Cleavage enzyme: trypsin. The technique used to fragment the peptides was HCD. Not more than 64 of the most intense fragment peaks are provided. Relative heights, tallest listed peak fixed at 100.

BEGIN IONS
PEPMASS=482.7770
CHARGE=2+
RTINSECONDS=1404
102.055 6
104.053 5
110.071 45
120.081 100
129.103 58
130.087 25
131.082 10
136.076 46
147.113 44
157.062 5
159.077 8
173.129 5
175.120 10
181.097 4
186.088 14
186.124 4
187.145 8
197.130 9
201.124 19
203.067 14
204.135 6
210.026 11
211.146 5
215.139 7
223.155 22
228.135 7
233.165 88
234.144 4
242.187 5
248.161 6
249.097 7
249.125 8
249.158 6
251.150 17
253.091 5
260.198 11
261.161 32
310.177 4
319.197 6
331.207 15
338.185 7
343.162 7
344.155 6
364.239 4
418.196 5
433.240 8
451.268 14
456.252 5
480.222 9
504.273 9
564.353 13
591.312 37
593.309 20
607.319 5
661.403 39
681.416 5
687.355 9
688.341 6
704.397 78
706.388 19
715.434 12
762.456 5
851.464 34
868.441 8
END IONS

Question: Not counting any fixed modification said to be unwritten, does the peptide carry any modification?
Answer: No, there is none to report.

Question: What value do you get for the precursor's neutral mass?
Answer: M = (m/z − 1.00728) × 2 = 963.539 Da.

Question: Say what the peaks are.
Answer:
y1	147.113
y2	248.161
y3	319.197
y4	433.240
y5	504.273
y6	591.312
y7	704.397
y8	851.464
b2	261.161
y1-18	129.103
y1-17	130.087
a2	233.165
internal-SA-28	131.082
internal-SA	159.077
internal-LS-28	173.129
internal-AN	186.088
internal-LS	201.124
internal-SANA	344.155
Imm-F	120.081

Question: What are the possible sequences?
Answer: IFLSANATK
Chance of being right: 0.99
Probable co-eluting peptide: HINDIIIK, 2+, precursor 483.29. Ions: b2 251.150, y2 260.198, b4 480.222, b5 593.309, b6 706.388, y6 715.434